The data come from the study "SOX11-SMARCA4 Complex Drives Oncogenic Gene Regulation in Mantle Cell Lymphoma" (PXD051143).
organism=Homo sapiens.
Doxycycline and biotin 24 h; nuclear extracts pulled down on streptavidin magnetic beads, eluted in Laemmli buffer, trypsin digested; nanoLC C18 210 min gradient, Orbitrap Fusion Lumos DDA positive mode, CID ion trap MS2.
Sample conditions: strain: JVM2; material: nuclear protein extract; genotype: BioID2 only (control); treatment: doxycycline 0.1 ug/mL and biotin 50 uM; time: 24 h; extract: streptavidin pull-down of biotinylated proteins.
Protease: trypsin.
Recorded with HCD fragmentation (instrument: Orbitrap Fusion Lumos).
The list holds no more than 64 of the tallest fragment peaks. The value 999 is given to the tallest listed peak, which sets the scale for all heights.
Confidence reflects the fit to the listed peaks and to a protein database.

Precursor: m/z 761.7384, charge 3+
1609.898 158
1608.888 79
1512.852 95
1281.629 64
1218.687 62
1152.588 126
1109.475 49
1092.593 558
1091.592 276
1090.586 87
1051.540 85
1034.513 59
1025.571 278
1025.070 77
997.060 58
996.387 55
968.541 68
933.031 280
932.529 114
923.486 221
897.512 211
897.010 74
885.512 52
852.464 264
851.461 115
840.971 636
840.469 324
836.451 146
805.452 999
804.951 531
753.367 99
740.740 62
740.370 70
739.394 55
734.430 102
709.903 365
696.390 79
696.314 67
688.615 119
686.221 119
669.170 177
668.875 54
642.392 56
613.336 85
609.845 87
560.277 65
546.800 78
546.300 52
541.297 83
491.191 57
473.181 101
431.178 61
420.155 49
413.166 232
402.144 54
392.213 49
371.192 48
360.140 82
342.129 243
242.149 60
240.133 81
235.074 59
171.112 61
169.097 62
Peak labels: 235.074: b2; 402.144: b5-18; 420.155: b5; 473.181: b6-18; 491.191: b6; 642.392: y5; 804.951: y14^2+; 805.452: y14^2+ 13C; 840.469: y15^2+; 840.971: y15^2+ 13C; 885.512: y7; 897.010: y16^2+; 932.529: y17^2+; 1025.070: y20^2+; 1608.888: y14
Rank 1: SM(ox)GGAAIAPPTSLVEKDKELPR (confidence 90%)
Mods: oxidation on M2
Molecular formula: C98H167N27O33S
Theoretical neutral mass: 2282.1940 Da
Error: -0.3 ppm
Cleavages seen: 7 of 21
Species: Homo sapiens
Measured neutral mass: 2282.193 Da